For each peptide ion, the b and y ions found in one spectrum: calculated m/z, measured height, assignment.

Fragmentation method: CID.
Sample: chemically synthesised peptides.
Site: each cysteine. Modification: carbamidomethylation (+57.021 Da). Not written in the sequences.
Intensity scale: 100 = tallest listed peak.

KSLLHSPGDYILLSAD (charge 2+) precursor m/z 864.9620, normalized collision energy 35
292.114 1 y3
329.218 1 b3
405.198 4 y4
442.302 3 b4
468.251 1 b9++
518.282 5 y5
549.783 3 b10++
579.361 10 b5
606.325 16 b11++
631.366 2 y6
662.867 44 b12++
666.393 13 b6
700.856 1 y13++
719.409 100 b13++
757.398 1 y14++
762.925 55 b14++
763.446 55 b7
794.429 5 y7
798.443 52 b15++
800.914 1 y15++
820.468 1 b8
909.456 1 y8
935.495 15 b9
966.478 1 y9
1063.531 13 y10
1098.558 5 b10
1150.563 8 y11
1211.642 22 b11
1287.622 3 y12
1324.726 19 b12
1400.706 1 y13
1437.810 5 b13
1513.790 1 y14
1524.842 1 b14
1595.879 1 b15
1600.822 1 y15

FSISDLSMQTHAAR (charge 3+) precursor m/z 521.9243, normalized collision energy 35
159.100 1 y3++
175.119 4 y1
235.108 10 b2
246.156 1 y2
278.154 1 y5++
317.193 2 y3
348.192 2 b3
407.703 3 y7++
435.224 3 b4
451.219 11 y8++
454.252 3 y4
507.761 15 y9++
550.251 2 b5
555.300 3 y5
565.275 17 y10++
608.791 78 y11++
624.290 1 b11++
663.335 1 b6
665.333 100 y12++
683.358 1 y6
695.327 1 b13++
708.849 26 y13++
750.367 1 b7
814.399 1 y7
901.431 1 y8
1009.466 1 b9
1014.515 1 y9
1216.574 1 y11

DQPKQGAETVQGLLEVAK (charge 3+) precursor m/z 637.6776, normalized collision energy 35
218.150 4 y2
235.124 2 b4++
244.093 18 b2
280.176 1 y5++
299.153 2 b5++
317.218 8 y3
336.718 1 y6++
341.146 2 b3
363.182 2 b7++
365.229 1 y7++
427.704 2 b8++
429.258 19 y8++
446.261 32 y4
469.241 37 b4
478.228 16 b9++
478.792 22 y9++
527.762 55 b10++
529.316 11 y10++
559.345 23 y5
591.791 84 b11++
597.299 8 b5
620.302 38 b12++
629.356 21 y12++
654.321 12 b6
672.429 18 y6
676.844 28 b13++
725.358 11 b7
729.451 89 y7
733.386 45 b14++
785.944 8 y15++
797.907 34 b15++
834.470 84 y16++
847.441 32 b16++
854.400 10 b8
857.509 100 y8
882.960 44 b17++
898.499 3 y17++
955.448 9 b9
956.578 11 y9
1054.516 10 b10
1057.625 4 y10
1182.575 1 b11
1186.668 1 y11
1239.596 1 b12
1314.726 1 y13

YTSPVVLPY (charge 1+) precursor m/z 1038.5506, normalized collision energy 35
352.150 1 b3
392.218 3 y3
449.203 3 b4
491.286 1 y4
548.271 3 b5
590.355 5 y5
647.340 18 b6
687.408 14 y6
760.424 100 b7
774.440 5 y7
857.477 38 b8
875.487 4 y8

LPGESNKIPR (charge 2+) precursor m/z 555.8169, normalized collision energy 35
175.119 7 y1
211.144 2 b2
268.166 1 b3
272.172 15 y2
314.200 1 y5++
357.716 1 y6++
385.256 6 y3
397.208 3 b4
420.235 1 b8++
450.749 15 y8++
484.240 1 b5
499.275 100 y9++
513.351 4 y4
598.283 1 b6
627.394 3 y5
714.426 11 y6
726.378 4 b7
839.462 4 b8
843.468 5 y7
900.490 13 y8
936.515 12 b9
997.543 2 y9

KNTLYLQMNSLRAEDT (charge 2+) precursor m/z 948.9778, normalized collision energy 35
344.193 1 b3
364.135 1 y3
435.172 1 y4
453.220 1 y8++
457.277 2 b4
591.273 10 y5
597.303 1 b10++
620.340 5 b5
639.311 1 y11++
704.357 5 y6
731.895 7 b12++
733.424 9 b6
767.414 7 b13++
777.385 1 y13++
791.389 9 y7
831.935 28 b14++
861.483 7 b7
884.930 1 y15++
889.449 100 b15++
905.432 14 y8
992.523 5 b8
1036.473 20 y9
1106.566 4 b9
1164.531 17 y10
1193.598 3 b10
1277.615 23 y11
1306.682 5 b11
1440.679 16 y12
1462.783 1 b12
1533.821 1 b13
1553.763 4 y13
1654.811 5 y14
1662.863 1 b14
1768.853 4 y15

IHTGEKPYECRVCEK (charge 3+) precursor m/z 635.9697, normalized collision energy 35
205.113 3 b4++
218.597 1 y3++
251.150 18 b2
268.131 1 y4++
269.635 1 b5++
276.155 1 y2
346.181 1 y5++
352.198 3 b3
382.208 1 b7++
409.219 1 b4
426.197 11 y6++
436.186 1 y3
490.718 3 y7++
528.261 1 b9++
538.262 3 b5
572.250 3 y8++
608.277 10 b10++
620.776 9 y9++
666.357 2 b6
684.824 11 y10++
686.327 2 b11++
691.356 1 y5
749.345 2 y11++
763.410 1 b7
777.856 34 y12++
815.877 1 b13++
828.379 100 y13++
851.386 4 y6
880.398 6 b14++
896.909 2 y14++
926.473 1 b8
980.429 9 y7
1055.516 2 b9
1143.492 1 y8
1240.545 3 y9
1368.640 1 y10

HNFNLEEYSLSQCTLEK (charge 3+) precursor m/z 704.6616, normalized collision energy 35
257.114 2 b4++
276.155 20 y2
313.656 3 b5++
378.177 6 b6++
389.239 22 y3
399.178 4 b3
433.208 7 y7++
442.698 1 b7++
489.750 7 y8++
490.287 31 y4
513.220 6 b4
524.230 20 b8++
533.266 9 y9++
567.746 41 b9++
614.798 19 y10++
624.288 12 b10++
626.305 10 b5
650.318 62 y5
667.804 52 b11++
679.319 4 y11++
731.833 14 b12++
755.347 10 b6
778.376 48 y6
800.382 3 y13++
811.849 14 b13++
857.404 6 y14++
862.373 22 b14++
865.408 100 y7
884.390 23 b7
930.938 5 y15++
978.492 17 y8
983.436 90 b16++
1047.453 20 b8
1065.525 14 y9
1134.485 10 b9
1247.569 8 b10
1334.601 2 b11
1357.630 1 y11